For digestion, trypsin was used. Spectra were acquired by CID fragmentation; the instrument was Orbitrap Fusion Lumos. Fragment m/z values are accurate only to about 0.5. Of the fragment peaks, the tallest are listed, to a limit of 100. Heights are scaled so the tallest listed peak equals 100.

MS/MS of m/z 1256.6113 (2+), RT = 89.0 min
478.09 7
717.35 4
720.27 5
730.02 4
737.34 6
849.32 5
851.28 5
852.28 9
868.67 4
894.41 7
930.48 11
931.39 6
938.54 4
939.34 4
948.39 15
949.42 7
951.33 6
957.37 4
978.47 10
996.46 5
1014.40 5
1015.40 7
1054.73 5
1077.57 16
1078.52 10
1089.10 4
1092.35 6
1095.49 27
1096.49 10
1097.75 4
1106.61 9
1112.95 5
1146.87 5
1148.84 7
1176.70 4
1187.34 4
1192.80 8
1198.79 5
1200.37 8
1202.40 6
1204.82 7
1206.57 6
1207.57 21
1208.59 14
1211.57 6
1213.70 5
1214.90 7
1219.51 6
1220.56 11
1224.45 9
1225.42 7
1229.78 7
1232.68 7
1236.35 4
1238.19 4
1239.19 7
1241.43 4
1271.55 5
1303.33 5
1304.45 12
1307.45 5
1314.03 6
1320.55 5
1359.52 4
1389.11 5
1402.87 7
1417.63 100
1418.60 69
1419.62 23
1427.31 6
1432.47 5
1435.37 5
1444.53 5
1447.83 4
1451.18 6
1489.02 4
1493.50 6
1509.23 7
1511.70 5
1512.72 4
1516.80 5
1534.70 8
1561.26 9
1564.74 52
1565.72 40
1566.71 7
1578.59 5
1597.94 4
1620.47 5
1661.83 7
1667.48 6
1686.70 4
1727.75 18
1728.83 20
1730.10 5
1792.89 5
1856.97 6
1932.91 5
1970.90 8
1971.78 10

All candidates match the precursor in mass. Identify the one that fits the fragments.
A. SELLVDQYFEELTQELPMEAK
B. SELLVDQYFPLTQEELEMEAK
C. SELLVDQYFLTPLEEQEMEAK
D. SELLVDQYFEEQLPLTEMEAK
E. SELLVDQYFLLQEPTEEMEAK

Choice B (SELLVDQYFPLTQEELEMEAK). b and y ion matches: 10 for A, 18 for B, 12 for C, 10 for D and 12 for E.

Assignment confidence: 99%
Peak assignments:
478.09	y4
720.27	y6
849.32	y7
930.48	b8-H2O
948.39	b8
949.42	b8 isotope
978.47	y8
1077.57	b9-H2O
1095.49	b9
1096.49	b9 isotope
1106.61	y9
1207.57	y10
1208.59	y10 isotope
1320.55	y11
1417.63	y12
1418.60	y12 isotope
1516.80	b13-H2O
1534.70	b13
1564.74	y13
1565.72	y13 isotope
1727.75	y14
1728.83	y14 isotope
1792.89	b15
1970.90	y16
1971.78	y16 isotope